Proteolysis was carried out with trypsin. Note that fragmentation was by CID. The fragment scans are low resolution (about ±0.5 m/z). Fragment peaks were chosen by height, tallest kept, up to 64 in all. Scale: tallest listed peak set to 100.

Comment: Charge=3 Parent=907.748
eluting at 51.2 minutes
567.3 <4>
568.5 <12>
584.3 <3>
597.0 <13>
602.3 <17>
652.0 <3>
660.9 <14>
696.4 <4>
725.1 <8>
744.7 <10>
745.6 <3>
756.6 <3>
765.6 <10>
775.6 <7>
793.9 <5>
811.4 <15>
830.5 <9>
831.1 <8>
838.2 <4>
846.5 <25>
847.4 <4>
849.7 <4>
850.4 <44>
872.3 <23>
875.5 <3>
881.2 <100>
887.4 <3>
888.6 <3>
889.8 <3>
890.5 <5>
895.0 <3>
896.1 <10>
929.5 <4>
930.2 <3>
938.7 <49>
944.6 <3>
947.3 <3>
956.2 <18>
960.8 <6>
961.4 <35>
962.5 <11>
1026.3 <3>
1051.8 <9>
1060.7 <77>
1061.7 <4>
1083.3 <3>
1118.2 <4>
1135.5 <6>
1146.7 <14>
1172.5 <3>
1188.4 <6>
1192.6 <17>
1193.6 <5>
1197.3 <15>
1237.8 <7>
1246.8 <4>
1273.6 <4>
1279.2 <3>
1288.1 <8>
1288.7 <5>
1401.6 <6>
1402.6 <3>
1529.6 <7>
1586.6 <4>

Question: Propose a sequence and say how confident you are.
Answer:
  TQVTGDPFDPNTQQGPQVDEEQYK, probability 99%

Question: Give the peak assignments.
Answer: 567.3 is y4, 696.4 is y5, 811.4 is y6, 1135.5 is y9, 568.5 is y9++, 1192.6 is y10, 597.0 is y10++, 660.9 is y11++, 725.1 is y12++, 775.6 is y13++, 881.2 is y15++, 938.7 is y16++, 1060.7 is y18++, 1118.2 is y19++, 1146.7 is y20++, 1197.3 is y21++, 1246.8 is y22++, 602.3 is b6, 846.5 is b8, 961.4 is b9, 1172.5 is b11, 1273.6 is b12, 1401.6 is b13, 1529.6 is b14, 765.6 is b14++, 1586.6 is b15, 793.9 is b15++, 956.2 is b18++, 1288.1 is b23++, 584.3 is b6-H2O, 1279.2 is b23-H2O++, 847.4 is b8 13C, 962.5 is b9 13C, 1193.6 is y10 13C, 1402.6 is b13 13C